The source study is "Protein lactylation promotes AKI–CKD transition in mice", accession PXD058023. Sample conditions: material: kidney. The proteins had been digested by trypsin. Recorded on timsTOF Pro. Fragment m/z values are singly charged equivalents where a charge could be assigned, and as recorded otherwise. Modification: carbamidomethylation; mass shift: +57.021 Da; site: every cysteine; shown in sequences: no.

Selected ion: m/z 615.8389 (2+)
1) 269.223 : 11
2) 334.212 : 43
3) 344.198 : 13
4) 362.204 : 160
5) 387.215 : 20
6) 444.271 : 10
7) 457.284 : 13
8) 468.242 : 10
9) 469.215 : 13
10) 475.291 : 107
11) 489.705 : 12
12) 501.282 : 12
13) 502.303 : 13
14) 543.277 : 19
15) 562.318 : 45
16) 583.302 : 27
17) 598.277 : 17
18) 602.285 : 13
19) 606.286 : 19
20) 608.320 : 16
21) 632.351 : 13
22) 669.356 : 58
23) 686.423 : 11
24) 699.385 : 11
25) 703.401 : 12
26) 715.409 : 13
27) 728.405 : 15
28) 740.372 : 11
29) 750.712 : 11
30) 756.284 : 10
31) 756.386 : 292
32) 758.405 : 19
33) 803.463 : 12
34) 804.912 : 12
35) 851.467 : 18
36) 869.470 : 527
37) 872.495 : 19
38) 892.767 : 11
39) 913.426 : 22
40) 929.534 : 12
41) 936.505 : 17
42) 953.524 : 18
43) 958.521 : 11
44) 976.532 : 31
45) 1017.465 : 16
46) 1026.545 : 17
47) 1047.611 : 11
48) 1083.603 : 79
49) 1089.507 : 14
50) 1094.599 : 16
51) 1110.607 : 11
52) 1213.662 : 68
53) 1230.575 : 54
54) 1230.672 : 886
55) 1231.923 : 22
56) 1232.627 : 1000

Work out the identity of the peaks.
669.356 y6; 756.386 y7; 869.470 y8; 1083.603 y9; 362.204 b2; 475.291 b3; 562.318 b4; 976.532 b8; 851.467 y8-H2O; 344.198 b2-H2O; 457.284 b3-H2O; 958.521 b8-H2O; 334.212 a2; 1230.672 precursor

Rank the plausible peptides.
FK(hib)LSSLDVVH (90%)

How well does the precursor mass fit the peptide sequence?
The calculated value is m/z 615.8401, and the resulting error is -1.9 ppm.

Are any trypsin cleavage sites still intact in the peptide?
No.